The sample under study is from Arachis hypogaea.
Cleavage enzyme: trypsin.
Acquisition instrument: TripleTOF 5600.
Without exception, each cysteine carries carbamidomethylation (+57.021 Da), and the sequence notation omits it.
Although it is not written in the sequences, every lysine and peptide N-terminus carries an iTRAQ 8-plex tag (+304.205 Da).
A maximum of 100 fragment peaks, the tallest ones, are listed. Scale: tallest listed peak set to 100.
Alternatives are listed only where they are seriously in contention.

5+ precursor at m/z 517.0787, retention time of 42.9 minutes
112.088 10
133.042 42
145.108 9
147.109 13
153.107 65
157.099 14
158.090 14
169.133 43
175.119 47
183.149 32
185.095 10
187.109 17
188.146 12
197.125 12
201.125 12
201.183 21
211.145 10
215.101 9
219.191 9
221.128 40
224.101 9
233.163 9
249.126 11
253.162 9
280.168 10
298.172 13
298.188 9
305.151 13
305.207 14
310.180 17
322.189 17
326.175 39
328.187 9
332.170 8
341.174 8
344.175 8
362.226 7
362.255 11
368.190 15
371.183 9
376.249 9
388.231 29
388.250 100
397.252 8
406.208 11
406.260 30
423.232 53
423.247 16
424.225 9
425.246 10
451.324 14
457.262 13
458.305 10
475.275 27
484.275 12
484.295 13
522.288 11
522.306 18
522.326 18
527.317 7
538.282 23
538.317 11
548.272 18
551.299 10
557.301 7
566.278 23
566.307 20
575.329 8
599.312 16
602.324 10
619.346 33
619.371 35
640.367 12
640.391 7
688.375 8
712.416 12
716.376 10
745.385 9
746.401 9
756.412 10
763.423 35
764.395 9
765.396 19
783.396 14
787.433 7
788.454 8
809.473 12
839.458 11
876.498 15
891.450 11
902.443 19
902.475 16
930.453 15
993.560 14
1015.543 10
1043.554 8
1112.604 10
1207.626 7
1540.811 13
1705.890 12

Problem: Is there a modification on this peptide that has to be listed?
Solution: No modifications to list.

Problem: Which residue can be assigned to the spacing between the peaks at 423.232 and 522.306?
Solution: The two peaks differ by 99.074; this matches valine (V), residue mass 99.068.

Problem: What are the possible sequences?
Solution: TCPLDVIRDPSFIGSPVTFR
Estimated probability: 99%
Other contenders: -

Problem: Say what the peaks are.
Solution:
175.119: y_1
322.189: y_2
423.232: y_3
522.306: y_4
619.346: y_5
310.180: y_5 2+
763.423: y_7
876.498: y_8
1207.626: y_11
406.260: b_1
891.450: b_5
1705.890: b_12
158.090: y_1-NH3
406.208: y_3-NH3
602.324: y_5-NH3
688.375: y_6-H2O
745.385: y_7-H2O
787.433: y_14-H2O 2+
548.272: b_2-H2O
1540.811: b_11-H2O
328.187: internal-LDV
112.088: Imm-R-NH3
133.042: Imm-C(cam)

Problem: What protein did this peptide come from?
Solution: Uncharacterized protein (Ahy_A05g023646, A0A445D4P4), residues 65 to 84; it is shared, with other genes numbering 1.